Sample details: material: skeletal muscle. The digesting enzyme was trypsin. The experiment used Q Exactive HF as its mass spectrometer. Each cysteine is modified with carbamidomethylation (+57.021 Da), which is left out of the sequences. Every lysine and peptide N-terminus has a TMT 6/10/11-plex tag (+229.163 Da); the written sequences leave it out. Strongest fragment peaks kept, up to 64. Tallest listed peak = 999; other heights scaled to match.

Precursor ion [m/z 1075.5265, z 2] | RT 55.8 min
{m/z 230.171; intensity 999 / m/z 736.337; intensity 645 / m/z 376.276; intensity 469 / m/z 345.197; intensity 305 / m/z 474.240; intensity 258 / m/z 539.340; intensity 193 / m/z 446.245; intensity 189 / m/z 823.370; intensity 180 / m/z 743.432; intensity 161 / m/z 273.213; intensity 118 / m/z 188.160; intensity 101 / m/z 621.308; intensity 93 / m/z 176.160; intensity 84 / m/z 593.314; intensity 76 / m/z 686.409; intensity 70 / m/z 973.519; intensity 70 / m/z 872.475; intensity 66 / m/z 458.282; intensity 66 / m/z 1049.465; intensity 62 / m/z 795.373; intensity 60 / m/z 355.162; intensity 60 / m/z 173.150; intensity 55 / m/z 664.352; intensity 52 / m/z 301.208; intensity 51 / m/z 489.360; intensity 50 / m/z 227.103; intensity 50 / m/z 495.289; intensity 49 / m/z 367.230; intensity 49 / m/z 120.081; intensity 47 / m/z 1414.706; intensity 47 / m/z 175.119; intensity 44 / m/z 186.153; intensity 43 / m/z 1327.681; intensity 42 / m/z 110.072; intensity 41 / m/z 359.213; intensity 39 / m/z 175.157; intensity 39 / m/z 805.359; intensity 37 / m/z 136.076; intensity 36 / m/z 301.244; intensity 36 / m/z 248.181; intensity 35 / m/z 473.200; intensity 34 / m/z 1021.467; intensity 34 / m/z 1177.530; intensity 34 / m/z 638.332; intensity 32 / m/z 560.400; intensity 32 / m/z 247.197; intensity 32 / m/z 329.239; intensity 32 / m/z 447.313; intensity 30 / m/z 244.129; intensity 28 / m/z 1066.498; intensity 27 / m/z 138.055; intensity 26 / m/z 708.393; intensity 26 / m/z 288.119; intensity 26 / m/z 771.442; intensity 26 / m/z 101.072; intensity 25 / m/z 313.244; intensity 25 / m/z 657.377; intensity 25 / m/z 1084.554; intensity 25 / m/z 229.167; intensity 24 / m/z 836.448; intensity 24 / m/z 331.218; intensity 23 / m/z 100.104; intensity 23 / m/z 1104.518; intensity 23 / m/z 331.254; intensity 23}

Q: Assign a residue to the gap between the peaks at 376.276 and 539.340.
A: The observed gap, 163.064, agrees with the residue mass of tyrosine (Y), 163.063.

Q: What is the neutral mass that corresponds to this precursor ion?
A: 2149.038 Da. Working: subtract the proton mass 1.00728 from the m/z, then multiply by 2.

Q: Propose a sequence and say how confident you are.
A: DEFDSPEQTEGFYK (very high)

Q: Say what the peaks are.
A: immonium Q = 101.072, immonium F = 120.081, immonium Y = 136.076, int(PE) = 227.103, intact tag = 230.171, int(TEG) = 288.119, b1 = 345.197, int(PEQ) = 355.162, y1 = 376.276, a2 = 446.245, b2 = 474.240, y2 = 539.340, a3 = 593.314, b3 = 621.308, y3 = 686.409, b4 = 736.337, y4 = 743.432, a5 = 795.373, b5-18 = 805.359, b5 = 823.370, y5 = 872.475, y6 = 973.519, a7 = 1021.467, b7 = 1049.465, y7-17 = 1084.554, b8 = 1177.530, y9 = 1327.681, y10 = 1414.706